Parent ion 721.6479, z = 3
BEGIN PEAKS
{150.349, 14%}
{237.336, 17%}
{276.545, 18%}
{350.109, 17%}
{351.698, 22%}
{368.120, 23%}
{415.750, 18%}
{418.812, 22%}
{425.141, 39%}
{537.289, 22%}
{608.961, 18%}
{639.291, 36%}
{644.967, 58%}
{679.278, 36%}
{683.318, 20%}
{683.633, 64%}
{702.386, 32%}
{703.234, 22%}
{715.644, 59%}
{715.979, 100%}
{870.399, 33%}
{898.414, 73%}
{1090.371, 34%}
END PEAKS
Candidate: DDHGYDQSGDGGEKDGINRK
Certainty: probable
Also possible: none close
Modifications: none
Formula: C86H131N29O37
Precursor mass error: -1.9 ppm
Intensity explained: 65%
Cleavages seen: 7 of 19
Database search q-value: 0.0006
Organism: Paracoccus denitrificans
Precursor neutral mass: 2161.922 Da
Residues whose order the peaks leave open: Y5-D6, Q7-D10, G11-E13, D15-K20
Fragment assignments: precursor-NH3 3+ 715.979 | y17 2+ 898.414 | precursor-H2O 3+ 715.644 | y18 3+ 644.967 | b4 425.141 | b10 1090.371 | y6 702.386 | b3 368.120 | y10 2+ 537.289 | y6 2+ 351.698 | b6 703.234 | y7 2+ 415.750 | b3-H2O 350.109

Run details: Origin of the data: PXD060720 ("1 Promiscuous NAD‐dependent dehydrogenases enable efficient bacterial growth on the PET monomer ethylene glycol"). In terms of species, the sample is from Paracoccus denitrificans SD1. Recorded for this sample: material: cells. The protein sample was treated with trypsin for digestion. Mass spectrometer Orbitrap Exploris 480, fragmentation HCD.